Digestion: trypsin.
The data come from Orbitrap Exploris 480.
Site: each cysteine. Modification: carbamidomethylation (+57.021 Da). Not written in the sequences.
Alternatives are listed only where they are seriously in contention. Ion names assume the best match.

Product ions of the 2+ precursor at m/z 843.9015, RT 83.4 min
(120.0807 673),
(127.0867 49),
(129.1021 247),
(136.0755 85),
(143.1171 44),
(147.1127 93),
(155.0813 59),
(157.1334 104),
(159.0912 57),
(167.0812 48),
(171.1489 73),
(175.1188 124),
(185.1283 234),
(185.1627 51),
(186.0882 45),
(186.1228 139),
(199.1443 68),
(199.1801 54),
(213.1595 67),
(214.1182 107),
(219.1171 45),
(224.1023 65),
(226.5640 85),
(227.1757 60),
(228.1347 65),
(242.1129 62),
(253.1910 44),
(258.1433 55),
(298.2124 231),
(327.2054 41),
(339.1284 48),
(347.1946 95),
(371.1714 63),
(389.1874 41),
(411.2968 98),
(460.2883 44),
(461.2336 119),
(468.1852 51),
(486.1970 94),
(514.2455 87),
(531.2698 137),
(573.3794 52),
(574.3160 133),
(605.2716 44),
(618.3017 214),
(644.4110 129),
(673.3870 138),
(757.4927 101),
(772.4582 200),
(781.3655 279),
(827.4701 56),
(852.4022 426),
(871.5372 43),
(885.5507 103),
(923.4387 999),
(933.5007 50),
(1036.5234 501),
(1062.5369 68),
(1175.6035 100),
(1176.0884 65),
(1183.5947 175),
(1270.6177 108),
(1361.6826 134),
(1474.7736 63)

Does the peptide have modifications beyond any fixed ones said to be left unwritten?
No.

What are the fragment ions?
y1 175.1188
y4 531.2698
y5 618.3017
y6 781.3655
y7 852.4022
y8 923.4387
y9 1036.5234
y10 1183.5947
y11 1270.6177
y4-NH3 514.2455
b5-H2O 486.1970
int. GP-CO 127.0867
int. GP 155.0813
int. IA-CO 157.1334
int. IA 185.1283
int. GPS-H2O 224.1023
int. GPS 242.1129
imm. F 120.0807
imm. Y 136.0755

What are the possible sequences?
FDGPSFIAAYSPCVR
Match confidence: secure

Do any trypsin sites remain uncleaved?
No site was missed.